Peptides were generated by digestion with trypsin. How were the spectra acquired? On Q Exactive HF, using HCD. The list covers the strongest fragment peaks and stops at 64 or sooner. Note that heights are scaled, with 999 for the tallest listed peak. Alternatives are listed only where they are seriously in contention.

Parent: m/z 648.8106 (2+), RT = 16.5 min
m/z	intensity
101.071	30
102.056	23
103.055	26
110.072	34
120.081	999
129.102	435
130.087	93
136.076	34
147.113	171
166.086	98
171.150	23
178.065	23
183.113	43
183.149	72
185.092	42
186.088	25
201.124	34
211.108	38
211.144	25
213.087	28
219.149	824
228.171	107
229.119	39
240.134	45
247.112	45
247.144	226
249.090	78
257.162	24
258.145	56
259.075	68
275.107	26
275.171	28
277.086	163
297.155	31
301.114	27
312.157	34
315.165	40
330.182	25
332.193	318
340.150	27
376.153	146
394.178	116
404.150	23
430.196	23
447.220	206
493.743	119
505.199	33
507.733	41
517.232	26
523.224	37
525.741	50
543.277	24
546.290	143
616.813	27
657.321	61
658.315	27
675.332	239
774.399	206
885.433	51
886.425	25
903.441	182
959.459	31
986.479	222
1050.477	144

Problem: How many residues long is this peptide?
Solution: It has 11 residues.

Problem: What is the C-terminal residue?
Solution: The residue is lysine (K).

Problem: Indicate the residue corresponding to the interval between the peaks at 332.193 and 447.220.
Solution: Between the peaks lies a gap of 115.027, matching aspartate (D), for which the residue mass is 115.027.

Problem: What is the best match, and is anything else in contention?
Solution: FVM(+15.99)EVEVDGQK - confident

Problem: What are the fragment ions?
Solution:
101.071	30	Q immonium
102.056	23	E immonium
103.055	26	?
110.072	34	?
120.081	999	F immonium
129.102	435	y_1-H2O
130.087	93	y_1-NH3
136.076	34	?
147.113	171	y_1
166.086	98	?
171.150	23	?
178.065	23	?
183.113	43	?
183.149	72	?
185.092	42	?
186.088	25	int(GQ)
201.124	34	int(EV-CO)
211.108	38	int(EV-H2O)
211.144	25	?
213.087	28	?
219.149	824	a_2
228.171	107	?
229.119	39	int(EV)
240.134	45	?
247.112	45	int(VM(+15.99))
247.144	226	b_2
249.090	78	int(M(+15.99)E-CO)
257.162	24	y_2-H2O
258.145	56	y_2-NH3
259.075	68	int(M(+15.99)E-H2O)
275.107	26	?
275.171	28	y_2
277.086	163	int(M(+15.99)E)
297.155	31	?
301.114	27	int(DGQ)
312.157	34	?
315.165	40	y_3-NH3
330.182	25	b_3-CH4SO
332.193	318	y_3
340.150	27	?
376.153	146	int(VM(+15.99)E)
394.178	116	b_3
404.150	23	?
430.196	23	y_4-NH3
447.220	206	y_4
493.743	119	y_9-CH4SO 2+
505.199	33	int(M(+15.99)EVE)
507.733	41	?
517.232	26	y_9-NH3 2+
523.224	37	b_4
525.741	50	y_9 2+
543.277	24	?
546.290	143	y_5
616.813	27	p-CH4SO 2+
657.321	61	y_6-H2O
658.315	27	?
675.332	239	y_6
774.399	206	y_7
885.433	51	y_8-H2O
886.425	25	?
903.441	182	y_8
959.459	31	?
986.479	222	y_9-CH4SO
1050.477	144	y_9